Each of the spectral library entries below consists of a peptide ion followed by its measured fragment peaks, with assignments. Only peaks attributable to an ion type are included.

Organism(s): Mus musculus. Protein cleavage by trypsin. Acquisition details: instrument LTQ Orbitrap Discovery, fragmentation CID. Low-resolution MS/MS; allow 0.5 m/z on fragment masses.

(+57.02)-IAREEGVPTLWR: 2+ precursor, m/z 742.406
398.17 174 = b3
527.44 127 = b4
655.45 201 = y5-NH3 or b11^2
656.40 665 = b5
657.65 321 = y11^2
672.49 661 = y5
673.54 220 = y5 iso1
696.43 139 = b6-NH3
713.46 277 = b6
714.44 140 = b6 iso1
812.48 761 = b7
813.49 344 = b7 iso1
828.54 1000 = y7
829.59 382 = y7 iso1
957.69 334 = y8
958.69 148 = y8 iso1
1010.57 145 = b9
1086.68 242 = y9
1087.68 122 = y9 iso1
1123.54 238 = b10
1281.74 125 = a11
1309.76 267 = b11
Reliability: 85%